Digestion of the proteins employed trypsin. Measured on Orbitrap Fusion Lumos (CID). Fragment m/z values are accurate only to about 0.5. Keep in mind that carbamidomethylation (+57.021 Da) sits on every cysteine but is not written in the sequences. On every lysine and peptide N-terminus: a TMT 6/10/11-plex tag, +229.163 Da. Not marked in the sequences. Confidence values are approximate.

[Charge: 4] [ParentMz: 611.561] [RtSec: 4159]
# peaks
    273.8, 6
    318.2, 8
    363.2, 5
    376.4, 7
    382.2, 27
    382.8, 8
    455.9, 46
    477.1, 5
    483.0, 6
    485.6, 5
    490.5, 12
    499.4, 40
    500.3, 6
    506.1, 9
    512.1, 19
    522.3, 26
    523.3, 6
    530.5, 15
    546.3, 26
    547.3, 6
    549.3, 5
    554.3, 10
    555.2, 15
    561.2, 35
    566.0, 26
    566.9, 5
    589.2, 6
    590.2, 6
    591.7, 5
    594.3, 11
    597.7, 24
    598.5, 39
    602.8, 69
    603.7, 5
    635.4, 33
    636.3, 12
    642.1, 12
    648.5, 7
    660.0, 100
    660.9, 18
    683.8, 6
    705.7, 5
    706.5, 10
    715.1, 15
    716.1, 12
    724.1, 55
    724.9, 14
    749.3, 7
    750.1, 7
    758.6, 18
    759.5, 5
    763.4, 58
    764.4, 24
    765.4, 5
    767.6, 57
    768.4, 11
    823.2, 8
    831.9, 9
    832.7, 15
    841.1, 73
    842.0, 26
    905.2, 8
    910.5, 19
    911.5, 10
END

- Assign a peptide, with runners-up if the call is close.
  EYIQFSQSTADDLAVPHHR
Estimated confidence: 0.99

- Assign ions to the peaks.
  {"660.0": "y12(2+)", "841.1": "y15(2+)", "763.4": "b4", "767.6": "y14(2+)", "724.1": "y13(2+)", "455.9": "b5(2+)", "499.4": "b6(2+)", "561.2": "y15(3+)", "635.4": "b3", "522.3": "b2", "566.0": "y10(2+)", "546.3": "y4", "764.4": "b4 M+1", "910.5": "b5", "512.1": "y14(3+)", "530.5": "y9(2+)", "636.3": "b3 M+1", "911.5": "b5 M+1", "523.3": "b2 M+1", "273.8": "y4(2+)", "547.3": "y4 M+1"}

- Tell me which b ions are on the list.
  b2, b3, b4, b5 and b6.

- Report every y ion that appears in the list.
  y4, y9, y10, y12, y13, y14 and y15.

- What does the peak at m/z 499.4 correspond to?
  The peak at m/z 499.4 is b6(2+): the first 6 residues (EYIQFS), charge 2+.

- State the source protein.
  Bicarbonate transport ATP-binding protein CmpC (cmpC, Q55107), residues 536 to 554.